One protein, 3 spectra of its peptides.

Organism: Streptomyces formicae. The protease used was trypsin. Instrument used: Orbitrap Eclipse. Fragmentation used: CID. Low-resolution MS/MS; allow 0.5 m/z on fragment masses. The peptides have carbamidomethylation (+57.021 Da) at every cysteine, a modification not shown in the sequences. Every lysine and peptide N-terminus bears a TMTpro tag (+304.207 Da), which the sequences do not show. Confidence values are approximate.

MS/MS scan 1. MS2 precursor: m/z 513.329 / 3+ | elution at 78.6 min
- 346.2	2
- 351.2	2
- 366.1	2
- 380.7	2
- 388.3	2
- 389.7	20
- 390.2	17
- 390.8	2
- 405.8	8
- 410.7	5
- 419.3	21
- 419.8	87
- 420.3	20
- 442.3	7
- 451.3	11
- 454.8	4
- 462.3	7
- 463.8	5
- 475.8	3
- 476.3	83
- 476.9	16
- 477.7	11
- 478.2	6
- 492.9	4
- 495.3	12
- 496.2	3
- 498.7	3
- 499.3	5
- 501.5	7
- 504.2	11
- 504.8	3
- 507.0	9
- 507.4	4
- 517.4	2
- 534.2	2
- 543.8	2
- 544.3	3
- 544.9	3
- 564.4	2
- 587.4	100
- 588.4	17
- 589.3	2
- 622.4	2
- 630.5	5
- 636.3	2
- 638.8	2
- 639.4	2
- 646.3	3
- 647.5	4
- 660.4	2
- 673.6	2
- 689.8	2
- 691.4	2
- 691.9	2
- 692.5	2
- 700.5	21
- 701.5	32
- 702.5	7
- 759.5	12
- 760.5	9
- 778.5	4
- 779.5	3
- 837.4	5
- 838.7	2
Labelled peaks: y5 (587.4) | y6 (700.5) | y7 (837.4) | y7 2+ (419.3) | b2 (517.4) | b3 (630.5) | b4 (701.5) | b6 2+ (476.3) | y5 isotope (588.4) | b4 isotope (702.5)
Peptide: VLLAHLPTTLR, probability 0.99

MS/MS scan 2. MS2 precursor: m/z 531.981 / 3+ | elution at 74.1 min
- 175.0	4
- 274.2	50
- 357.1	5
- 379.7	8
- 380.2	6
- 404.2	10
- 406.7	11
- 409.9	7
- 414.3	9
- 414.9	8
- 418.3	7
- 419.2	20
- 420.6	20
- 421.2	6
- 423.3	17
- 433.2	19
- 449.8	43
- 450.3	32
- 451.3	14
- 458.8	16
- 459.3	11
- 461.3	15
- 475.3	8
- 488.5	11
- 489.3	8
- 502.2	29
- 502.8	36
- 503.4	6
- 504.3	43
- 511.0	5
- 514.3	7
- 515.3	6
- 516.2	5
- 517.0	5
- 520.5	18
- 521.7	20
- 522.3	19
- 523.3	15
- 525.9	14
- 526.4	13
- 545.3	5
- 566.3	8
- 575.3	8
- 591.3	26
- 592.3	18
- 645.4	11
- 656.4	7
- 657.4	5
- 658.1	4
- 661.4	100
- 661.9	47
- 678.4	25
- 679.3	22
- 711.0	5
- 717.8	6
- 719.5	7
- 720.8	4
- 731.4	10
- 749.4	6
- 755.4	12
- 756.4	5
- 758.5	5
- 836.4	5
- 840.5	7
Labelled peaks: y1 (175.0) | y5 (591.3) | y6 (678.4) | y7 (749.4) | y8 (836.4) | y9 2+ (475.3) | y10 2+ (511.0) | b1 (404.2) | b4 (645.4) | b5 (758.5) | b6 2+ (423.3) | b7 2+ (458.8) | b8 2+ (502.8) | b6-H2O 2+ (414.3) | b7-H2O 2+ (449.8)
Peptide: VIGALSASGPVYR, probability 0.99

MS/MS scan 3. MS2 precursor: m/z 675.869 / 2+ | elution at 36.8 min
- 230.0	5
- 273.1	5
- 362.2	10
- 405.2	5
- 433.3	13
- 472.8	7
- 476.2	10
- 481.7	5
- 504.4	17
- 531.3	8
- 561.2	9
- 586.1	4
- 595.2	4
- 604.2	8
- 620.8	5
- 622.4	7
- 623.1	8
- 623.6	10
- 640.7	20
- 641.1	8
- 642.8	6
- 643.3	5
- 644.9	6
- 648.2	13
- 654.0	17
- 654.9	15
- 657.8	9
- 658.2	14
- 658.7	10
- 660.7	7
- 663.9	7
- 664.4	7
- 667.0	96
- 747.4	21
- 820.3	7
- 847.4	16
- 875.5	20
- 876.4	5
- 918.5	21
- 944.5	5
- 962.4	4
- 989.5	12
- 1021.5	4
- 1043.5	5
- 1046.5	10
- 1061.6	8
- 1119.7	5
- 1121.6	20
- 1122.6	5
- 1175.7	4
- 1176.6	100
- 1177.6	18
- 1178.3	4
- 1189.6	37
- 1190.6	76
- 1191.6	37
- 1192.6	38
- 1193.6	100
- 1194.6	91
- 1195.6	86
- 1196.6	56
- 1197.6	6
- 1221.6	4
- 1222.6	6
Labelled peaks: y4 (476.2) | y5 (604.2) | y8 (847.4) | y9 (918.5) | y10 (989.5) | b1 (362.2) | b2 (433.3) | b3 (504.4) | b4 (561.2) | b6 (747.4) | b7 (875.5) | b8 (962.4) | b9 (1061.6) | b10 (1176.6) | y2-NH3 (273.1) | b8-H2O (944.5) | a2 (405.2) | prec-H2O 2+ (667.0) | b7 isotope (876.4) | b10 isotope (1177.6)
Peptide: GAAGSVQSVDR, probability 0.99

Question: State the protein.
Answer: Glycerol operon regulatory protein (KY5_1138, A0A291Q3T5).

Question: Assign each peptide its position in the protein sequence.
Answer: GAAGSVQSVDR (25-35), VLLAHLPTTLR (167-177), VIGALSASGPVYR (236-248).

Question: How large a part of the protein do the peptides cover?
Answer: The coverage comes to 35 of 276 residues, or 13%.